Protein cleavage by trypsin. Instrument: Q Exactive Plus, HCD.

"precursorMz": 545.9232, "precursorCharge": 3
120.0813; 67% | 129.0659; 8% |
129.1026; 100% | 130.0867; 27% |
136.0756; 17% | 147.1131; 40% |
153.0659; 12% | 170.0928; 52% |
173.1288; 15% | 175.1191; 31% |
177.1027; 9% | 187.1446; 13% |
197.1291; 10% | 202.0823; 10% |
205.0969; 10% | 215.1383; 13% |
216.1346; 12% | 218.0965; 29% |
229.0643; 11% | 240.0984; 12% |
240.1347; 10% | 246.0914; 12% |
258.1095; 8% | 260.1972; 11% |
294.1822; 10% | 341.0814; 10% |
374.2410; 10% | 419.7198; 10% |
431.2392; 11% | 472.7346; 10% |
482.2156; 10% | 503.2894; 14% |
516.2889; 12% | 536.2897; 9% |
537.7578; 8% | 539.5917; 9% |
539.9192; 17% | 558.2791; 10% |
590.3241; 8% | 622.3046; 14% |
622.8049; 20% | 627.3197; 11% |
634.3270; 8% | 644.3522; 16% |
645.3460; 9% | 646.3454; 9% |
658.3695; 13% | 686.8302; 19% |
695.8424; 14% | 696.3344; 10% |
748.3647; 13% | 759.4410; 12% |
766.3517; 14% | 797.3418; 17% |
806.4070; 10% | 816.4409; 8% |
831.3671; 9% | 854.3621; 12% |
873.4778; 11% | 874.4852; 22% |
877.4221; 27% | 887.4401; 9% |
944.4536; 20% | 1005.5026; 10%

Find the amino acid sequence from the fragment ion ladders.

The precursor at m/z 545.9232, charge 3+, has a neutral mass of 1634.748 Da.

y series, reading in from the C-terminus, initial value water plus a proton (19.018):
y1 147.1131: +128.0953 = K
y2 260.1972: +113.0841 = L/I
y3 374.2410: +114.0438 = N
y4 503.2894: +129.0484 = E
y5 634.3270: +131.0376 = M
y6 748.3647: +114.0377 = N
y7 877.4221: +129.0574 = E
y8 1005.5026: +128.0805 = K
Remainder from the last y ion to MH+: 630.25 = an unread stretch

So far the sequence reads [630.25]KENMENLK, with masses in place of the unread parts. Mass does not tell L from I, so L stands for either.

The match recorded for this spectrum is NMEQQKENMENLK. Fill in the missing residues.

- NMEQQ: calculated 630.243, observed 630.25
Calculated mass 1634.739 Da; observed 1634.748 Da.

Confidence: firm
Fragment assignments:
129.10  y1-H2O
147.11  y1
218.10  a2
877.42  y7
130.09  y1-NH3
622.80  y10-NH3²⁺
686.83  y11-H2O²⁺
539.92  precursor-H2O³⁺
622.30  y10-H2O²⁺
695.84  y11²⁺
503.29  y4
748.36  y6
246.09  b2
260.20  y2
229.06  b2-NH3
1005.50  y8
558.28  y9-H2O²⁺
374.24  y3
634.33  y5